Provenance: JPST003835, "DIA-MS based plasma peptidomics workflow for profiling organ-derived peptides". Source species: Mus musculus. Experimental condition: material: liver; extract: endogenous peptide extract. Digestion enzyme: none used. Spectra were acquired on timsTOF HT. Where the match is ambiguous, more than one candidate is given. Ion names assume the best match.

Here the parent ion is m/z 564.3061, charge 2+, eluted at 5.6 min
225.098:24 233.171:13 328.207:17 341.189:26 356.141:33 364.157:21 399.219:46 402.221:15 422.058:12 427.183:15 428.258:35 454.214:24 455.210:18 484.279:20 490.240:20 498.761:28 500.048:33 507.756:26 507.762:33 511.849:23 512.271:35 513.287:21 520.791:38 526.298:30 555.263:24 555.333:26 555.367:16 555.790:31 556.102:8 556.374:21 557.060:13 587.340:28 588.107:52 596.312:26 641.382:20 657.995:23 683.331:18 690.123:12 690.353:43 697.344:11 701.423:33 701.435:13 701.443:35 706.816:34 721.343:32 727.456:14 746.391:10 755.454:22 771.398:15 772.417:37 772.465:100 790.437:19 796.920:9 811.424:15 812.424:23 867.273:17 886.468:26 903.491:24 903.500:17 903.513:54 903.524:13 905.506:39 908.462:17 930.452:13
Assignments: 701.435 = y7, 772.465 = y8 +A, 903.513 = y9 +M, 520.791 = y10^2 +H, 225.098 = b2 +SH, 356.141 = b3 +M, 427.183 = b4 +A, 683.331 = b7 +AKG, 811.424 = b8 +K, 498.761 = b10^2 +AN, 428.258 = y4-NH3, 755.454 = y8-NH3, 886.468 = y9-NH3, 512.271 = y10-NH3^2, 490.240 = b10-NH3^2, 555.790 = precursor-NH3^2, 402.221 = int. MAAK
Sequence: SHMAAKGKANL, probability 99%
Precursor error: +5.3 ppm
Backbone bonds with an ion: 7 of 10
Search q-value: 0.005
From protein: Catalase (Cat, P24270)
Protein's organism: Mus musculus
Residues the ladder does not order: A5-G7, A9-N10